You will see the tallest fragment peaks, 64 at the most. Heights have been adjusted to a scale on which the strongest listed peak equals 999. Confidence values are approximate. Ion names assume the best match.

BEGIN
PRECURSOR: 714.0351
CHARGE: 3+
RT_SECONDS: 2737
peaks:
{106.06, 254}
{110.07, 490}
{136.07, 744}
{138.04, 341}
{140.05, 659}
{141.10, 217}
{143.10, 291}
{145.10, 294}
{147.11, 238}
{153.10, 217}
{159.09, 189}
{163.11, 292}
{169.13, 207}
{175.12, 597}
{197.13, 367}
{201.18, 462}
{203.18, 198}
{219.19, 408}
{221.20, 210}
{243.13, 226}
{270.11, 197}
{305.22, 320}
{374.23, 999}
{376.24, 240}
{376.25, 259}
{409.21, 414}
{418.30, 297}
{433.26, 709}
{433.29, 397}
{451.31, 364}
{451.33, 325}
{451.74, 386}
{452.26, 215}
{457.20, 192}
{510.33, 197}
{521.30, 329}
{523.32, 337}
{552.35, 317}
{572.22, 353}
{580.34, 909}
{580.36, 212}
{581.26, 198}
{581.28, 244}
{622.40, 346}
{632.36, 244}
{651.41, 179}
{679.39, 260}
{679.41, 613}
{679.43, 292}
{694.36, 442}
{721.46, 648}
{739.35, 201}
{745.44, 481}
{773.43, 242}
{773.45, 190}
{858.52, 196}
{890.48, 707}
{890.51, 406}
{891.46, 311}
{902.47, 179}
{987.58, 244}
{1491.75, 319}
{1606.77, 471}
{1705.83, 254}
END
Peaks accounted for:
175.12 y1 +R
409.21 y3 +YA
581.26 y5 +GD
694.36 y6 +L
890.48 y8 +PV
433.26 b1 +[+304.2054]-Q
580.34 b2 +F
679.41 b3 +V
552.35 a2
651.41 a3
572.22 internal PPMMD
136.07 immonium Y
Peptide call: [+304.2054]-QFVPPMMDPVLGDYAR (almost certain, 99%)
Modifications: an iTRAQ 8-plex tag on the N-terminus
Elemental formula: C90[13C]7H150N23[15N]O26S2
Calculated monoisotopic mass: 2139.0800 Da
Error: +1.6 ppm
Intensity explained: 27%
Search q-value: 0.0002
Neutral mass: 2139.083 Da
Stretches of unproven order: P4-D8, P9-V10, G12-D13, Y14-A15

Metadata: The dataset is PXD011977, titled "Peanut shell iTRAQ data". The sample comes from Arachis hypogaea. Conditions of this sample: run type: fraction series; material: shell; extract: high-pH reversed-phase peptide fraction; itraq channels: mixed treatment conditions. Protease: trypsin. Tandem mass spectra were obtained on TripleTOF 5600.